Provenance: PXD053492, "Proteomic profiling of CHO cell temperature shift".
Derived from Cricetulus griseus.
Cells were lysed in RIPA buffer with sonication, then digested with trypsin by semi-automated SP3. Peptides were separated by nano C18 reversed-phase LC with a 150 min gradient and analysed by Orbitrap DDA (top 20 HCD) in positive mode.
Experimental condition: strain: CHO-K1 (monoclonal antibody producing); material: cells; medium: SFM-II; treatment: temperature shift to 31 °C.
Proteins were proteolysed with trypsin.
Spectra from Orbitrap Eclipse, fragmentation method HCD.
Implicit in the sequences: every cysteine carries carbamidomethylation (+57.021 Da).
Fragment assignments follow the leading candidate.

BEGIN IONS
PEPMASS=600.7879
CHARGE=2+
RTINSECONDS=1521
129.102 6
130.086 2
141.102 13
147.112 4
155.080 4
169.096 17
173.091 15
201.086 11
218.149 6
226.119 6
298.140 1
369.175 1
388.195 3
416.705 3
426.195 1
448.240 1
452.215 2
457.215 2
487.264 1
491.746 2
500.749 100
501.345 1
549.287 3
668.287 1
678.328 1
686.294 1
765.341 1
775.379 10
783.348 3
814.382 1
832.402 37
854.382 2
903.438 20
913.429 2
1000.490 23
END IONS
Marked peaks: 147.112 = y1 +K, 218.149 = y2 +A, 448.240 = y4 +TE, 549.287 = y5 +T, 678.328 = y6 +E, 775.379 = y7 +P, 388.195 = y7^2+, 832.402 = y8 +G, 416.705 = y8^2+, 903.438 = y9 +A, 1000.490 = y10 +P, 500.749 = y10^2+, 201.086 = b2 +AE, 298.140 = b3 +P, 369.175 = b4 +A, 426.195 = b5 +G, 854.382 = b9, 129.102 = y1-H2O, 130.086 = y1-NH3, 491.746 = y10-H2O^2+, 173.091 = a2, 141.102 = internal PA-CO, 155.080 = internal GP, 169.096 = internal PA, 226.119 = internal PAG, 452.215 = internal PAGPE
Best hit: AEPAGPETTEAK 99%
Theoretical neutral mass: 1199.5670 Da; Intensity explained: 96%; Cleavages seen: 10 of 11; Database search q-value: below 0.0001